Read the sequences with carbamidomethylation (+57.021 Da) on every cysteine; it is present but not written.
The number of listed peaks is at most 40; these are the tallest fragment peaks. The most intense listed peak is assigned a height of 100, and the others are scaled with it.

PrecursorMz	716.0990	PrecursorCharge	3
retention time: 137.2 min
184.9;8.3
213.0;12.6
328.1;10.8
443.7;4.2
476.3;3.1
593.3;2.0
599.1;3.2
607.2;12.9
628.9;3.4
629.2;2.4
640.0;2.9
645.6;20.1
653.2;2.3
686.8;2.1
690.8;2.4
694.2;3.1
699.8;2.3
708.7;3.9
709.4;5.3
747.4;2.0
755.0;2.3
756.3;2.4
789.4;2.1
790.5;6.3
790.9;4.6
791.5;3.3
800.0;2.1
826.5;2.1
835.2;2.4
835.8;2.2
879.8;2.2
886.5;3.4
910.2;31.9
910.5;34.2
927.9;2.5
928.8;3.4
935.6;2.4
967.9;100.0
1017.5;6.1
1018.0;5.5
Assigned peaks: y13++ 690.8, y14++ +E 755.0, y15++ +A 790.5, y18++ +PAA 910.5, y18+++ 607.2, y19++ +D 967.9, y19+++ 645.6, b3+ +IVD 328.1, b18++ 879.8, b2+ or b4++ 213.0
Best hit: IVDPAAAELALIAGQKPVITR (0.90)
Modifications: none
Calculated monoisotopic mass: 2145.2521 Da
Precursor error: +10.7 ppm
Bond coverage: 6 of 20
Protein match: Large ribosomal subunit protein uL5 (rplE, K0NNM7)
Position in protein: 49-69
Residues whose order the peaks leave open: I1-V2, P4-A6, L9-V18, I19-R21

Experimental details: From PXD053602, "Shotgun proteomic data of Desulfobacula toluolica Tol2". The biological material was derived from Desulfobacula toluolica Tol2. For digestion, trypsin was used. Source instrument: Bruker Daltonics amaZon series. MS2 resolution: low (0.5 m/z tolerance).